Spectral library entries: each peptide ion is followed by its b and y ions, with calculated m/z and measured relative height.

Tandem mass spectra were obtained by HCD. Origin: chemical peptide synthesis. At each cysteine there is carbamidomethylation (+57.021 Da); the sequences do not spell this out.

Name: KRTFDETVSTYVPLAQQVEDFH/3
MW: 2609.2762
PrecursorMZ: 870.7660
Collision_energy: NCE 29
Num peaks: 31
156.077 37 y1
285.203 1 b2
303.145 19 y2
418.172 9 y3
439.722 4 b7²⁺
451.704 2 y7²⁺
489.256 9 b8²⁺
532.772 4 b9²⁺
547.215 13 y4
583.296 20 b10²⁺
592.291 73 y10²⁺
641.825 15 y11²⁺
646.283 16 y5
648.346 10 b5
664.828 34 b11²⁺
714.362 32 b12²⁺
762.888 2 b13²⁺
774.342 10 y6
777.389 6 b6
819.430 4 b14²⁺
878.437 6 b7
902.400 9 y7
973.437 22 y8
977.505 13 b8
1064.537 4 b9
1086.521 7 y9
1165.585 10 b10
1183.574 100 y10
1282.643 6 y11
1328.648 12 b11
1427.717 11 b12

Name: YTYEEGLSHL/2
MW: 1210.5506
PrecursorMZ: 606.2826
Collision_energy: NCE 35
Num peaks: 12
132.102 2 y1
265.118 78 b2
269.161 100 y2
356.193 71 y3
428.182 3 b3
469.277 9 y4
474.227 2 y8²⁺
526.298 48 y5
655.341 45 y6
784.384 48 y7
947.447 67 y8
1048.495 22 y9

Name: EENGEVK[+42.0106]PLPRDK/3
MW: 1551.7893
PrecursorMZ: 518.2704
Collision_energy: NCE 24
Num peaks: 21
147.113 2 y1
258.150 8 y4²⁺
259.092 12 b2
314.692 2 y5²⁺
363.219 75 y6²⁺
373.135 1 b3
414.690 2 b7²⁺
448.272 80 y7²⁺
497.806 100 y8²⁺
515.294 21 y4
559.199 2 b5
562.327 28 y9²⁺
590.838 86 y10²⁺
628.378 2 y5
647.859 94 y11²⁺
658.268 4 b6
712.381 6 y12²⁺
725.430 63 y6
828.373 2 b7
895.536 4 y7
994.604 2 y8

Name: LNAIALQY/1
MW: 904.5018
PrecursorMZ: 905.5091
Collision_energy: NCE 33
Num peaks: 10
182.081 1 y1
228.134 35 b2
299.171 100 b3
310.140 12 y2
412.255 18 b4
423.224 5 y3
483.293 31 b5
494.261 2 y4
596.377 6 b6
724.435 1 b7